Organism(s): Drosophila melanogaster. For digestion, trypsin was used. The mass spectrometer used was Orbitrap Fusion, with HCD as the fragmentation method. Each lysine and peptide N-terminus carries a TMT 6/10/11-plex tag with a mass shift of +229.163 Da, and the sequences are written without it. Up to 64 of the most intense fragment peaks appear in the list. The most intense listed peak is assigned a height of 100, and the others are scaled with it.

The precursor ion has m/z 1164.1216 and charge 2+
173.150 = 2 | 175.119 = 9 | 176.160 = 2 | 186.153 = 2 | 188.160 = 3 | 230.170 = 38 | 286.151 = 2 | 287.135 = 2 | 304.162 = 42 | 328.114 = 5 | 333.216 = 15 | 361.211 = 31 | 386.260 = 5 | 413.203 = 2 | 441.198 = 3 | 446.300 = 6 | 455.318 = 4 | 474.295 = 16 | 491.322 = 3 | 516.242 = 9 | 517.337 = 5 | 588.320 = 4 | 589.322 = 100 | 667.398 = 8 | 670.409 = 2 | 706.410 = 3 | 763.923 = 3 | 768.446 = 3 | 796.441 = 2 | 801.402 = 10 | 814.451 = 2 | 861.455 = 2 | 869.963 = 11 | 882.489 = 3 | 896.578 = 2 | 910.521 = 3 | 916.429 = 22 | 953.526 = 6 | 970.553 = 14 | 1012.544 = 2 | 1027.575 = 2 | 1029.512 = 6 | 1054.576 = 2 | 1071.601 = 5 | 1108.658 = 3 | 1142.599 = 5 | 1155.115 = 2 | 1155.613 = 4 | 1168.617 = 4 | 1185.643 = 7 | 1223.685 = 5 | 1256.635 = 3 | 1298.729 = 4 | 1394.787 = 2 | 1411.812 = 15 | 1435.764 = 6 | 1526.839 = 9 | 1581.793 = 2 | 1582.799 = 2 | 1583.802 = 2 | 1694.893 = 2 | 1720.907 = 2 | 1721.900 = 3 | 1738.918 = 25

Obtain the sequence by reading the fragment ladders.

At charge 2+, a precursor m/z of 1164.1216 gives a neutral mass of 2326.229 Da.

y series, reading in from the C-terminus, initial value water plus a proton (19.018):
y1 175.119: +156.101 = R
y2 304.162: +129.043 = E
y4 516.242: +212.080 = possibly D + P (order not shown)
y6 970.553: +454.311 = possibly K(+229.16) + P (order not shown)
y7 1071.601: +101.048 = T
y8 1185.643: +114.042 = N
y9 1298.729: +113.086 = L/I
y10 1411.812: +113.083 = L/I
y11 1526.839: +115.027 = D
y13 1738.918: +212.079 = possibly D + P (order not shown)
Step from the last y ion to MH+: 588.32 = a stretch of undetermined residues

b series | from N-terminus | start H+ (1.007):
b1 361.211: +360.204 = M with the terminal +229.16
b2 474.295: +113.084 = L/I
b3 589.322: +115.027 = D
b5 801.402: +212.080 = possibly D + P (order not shown)
b6 916.429: +115.027 = D
b7 1029.512: +113.083 = L/I
b8 1142.599: +113.087 = L/I
b9 1256.635: +114.036 = N

So far the sequence reads MLD<212.080>DLLNT<454.311><212.080>ER, with masses in place of the unread parts. L stands for leucine or isoleucine, which have the same mass.

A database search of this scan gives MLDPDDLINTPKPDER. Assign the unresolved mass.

The gap of 212.080 is PD, calculated 212.080.
The gap of 454.311 is PK[TMT6plex], calculated 454.311.
The gap of 212.080 is PD, calculated 212.080.
Total: 2326.224 Da calculated, 2326.229 Da from the precursor.

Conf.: almost certain
Assignments: 175.119 y1, 304.162 y2, 516.242 y4, 970.553 y6, 1071.601 y7, 1185.643 y8, 1298.729 y9, 1411.812 y10, 706.410 y10²⁺, 1526.839 y11, 763.923 y11²⁺, 1738.918 y13, 869.963 y13²⁺, 361.211 b1, 474.295 b2, 589.322 b3, 801.402 b5, 916.429 b6, 1029.512 b7, 1142.599 b8, 1256.635 b9, 1012.544 b14²⁺, 286.151 y2-H2O, 287.135 y2-NH3, 953.526 y6-NH3, 1054.576 y7-NH3, 1168.617 y8-NH3, 1394.787 y10-NH3, 1720.907 y13-H2O, 1721.900 y13-NH3, 861.455 y13-NH3²⁺, 333.216 a1, 446.300 a2, 1155.115 parent-H2O²⁺, 1155.613 parent-NH3²⁺, 328.114 DPD internal, 441.198 LDPD internal, 455.318 PK internal, 667.398 PKPD internal, 670.409 NTPK internal, 796.441 PKPDE internal, 230.170 intact tag